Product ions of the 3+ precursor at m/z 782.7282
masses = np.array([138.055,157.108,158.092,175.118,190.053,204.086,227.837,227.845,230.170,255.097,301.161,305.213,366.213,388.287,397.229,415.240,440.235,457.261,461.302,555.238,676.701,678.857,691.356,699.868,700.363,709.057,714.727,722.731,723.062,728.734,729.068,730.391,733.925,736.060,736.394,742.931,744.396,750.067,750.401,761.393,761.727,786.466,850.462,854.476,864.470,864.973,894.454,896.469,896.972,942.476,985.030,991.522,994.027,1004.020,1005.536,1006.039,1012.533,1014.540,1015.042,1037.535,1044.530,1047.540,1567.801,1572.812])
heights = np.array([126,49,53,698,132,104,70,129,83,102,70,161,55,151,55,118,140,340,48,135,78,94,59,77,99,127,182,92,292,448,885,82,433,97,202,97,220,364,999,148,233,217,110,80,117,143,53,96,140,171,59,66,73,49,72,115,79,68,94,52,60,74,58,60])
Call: (ac)-M(ox)EVK(tmtpro)PPPGRPQPDS(ph)GRR - 90%
Calculated mass: 2345.1636 Da
Precursor error: -0.4 ppm
Backbone bonds with an ion: 5 of 16
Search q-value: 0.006
Protein: Heterogeneous nuclear ribonucleoprotein A3 (HNRNPA3, P51991)
Protein positions: 1-17
Annotated peaks: {"157.108": "y1-H2O", "158.092": "y1-NH3", "175.118": "y1", "190.053": "b1", "255.097": "b2-CH4SO", "305.213": "tag ion", "457.261": "y4-H3PO4", "555.238": "y4", "676.701": "y15³⁺", "699.868": "y13-H3PO4²⁺", "700.363": "y13-H3PO4²⁺ iso1", "750.067": "precursor-H3PO4³⁺", "761.393": "precursor-CH4SO³⁺", "761.727": "precursor-CH4SO³⁺ iso1", "786.466": "b4-CH4SO", "850.462": "b4", "894.454": "y8-H3PO4", "896.469": "b13²⁺", "896.972": "b13²⁺ iso1", "1005.536": "y15-H2O²⁺", "1006.039": "y15-H2O²⁺ iso1", "1014.540": "y15²⁺", "1015.042": "y15²⁺ iso1", "1037.535": "b16-H3PO4²⁺"}

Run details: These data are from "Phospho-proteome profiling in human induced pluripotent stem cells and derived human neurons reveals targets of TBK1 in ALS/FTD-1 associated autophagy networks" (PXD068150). In terms of species, the sample is from Homo sapiens. Enzymatic digestion was performed using trypsin. Fragmentation by HCD.